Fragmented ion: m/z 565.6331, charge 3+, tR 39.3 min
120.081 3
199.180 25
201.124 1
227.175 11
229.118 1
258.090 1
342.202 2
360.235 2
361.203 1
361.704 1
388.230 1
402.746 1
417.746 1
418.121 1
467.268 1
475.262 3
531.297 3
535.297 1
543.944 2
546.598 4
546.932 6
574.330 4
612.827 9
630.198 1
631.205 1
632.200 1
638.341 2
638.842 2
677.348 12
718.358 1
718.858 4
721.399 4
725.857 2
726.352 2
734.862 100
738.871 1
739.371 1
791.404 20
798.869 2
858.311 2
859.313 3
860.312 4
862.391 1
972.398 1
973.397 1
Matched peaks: 388.230 y4; 535.297 y5 +F; 402.746 y7++ +RL; 467.268 y8++ +E; 531.297 y9++ +Q; 612.827 y10++ +Y; 677.348 y11++ +E; 734.862 y12++ +D; 791.404 y13++ +L; 227.175 b2 +LL; 342.202 b3 +D; 725.857 y12-H2O++; 726.352 y12-NH3++; 199.180 a2; 201.124 int. LD-CO; 229.118 int. LD; 120.081 immonium F
Proposed peptide: LLDEYQERLFVGGR
Estimated probability: 99%
Modified residues: none
Formula: C76H119N21O23
Calculated mass: 1693.8788 Da
Precursor mass error: -0.8 ppm
Share of listed intensity explained: 77%
Measured neutral mass: 1693.877 Da
Order not shown by the fragments: R8-L9, V11-R14
Further peaks fit a co-eluting peptide: PC(cam)C(cam)PDIDIFVDGKR (3+, m/z 564.60): 258.090 b2; 360.235 y3; 418.121 b3; 475.262 y4; 574.330 y5; 630.198 b5; 721.399 y6; 858.311 b7

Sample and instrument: Recorded for this sample: run type: standard. Method used for fragmentation: HCD. Sample: chemically synthesised peptides.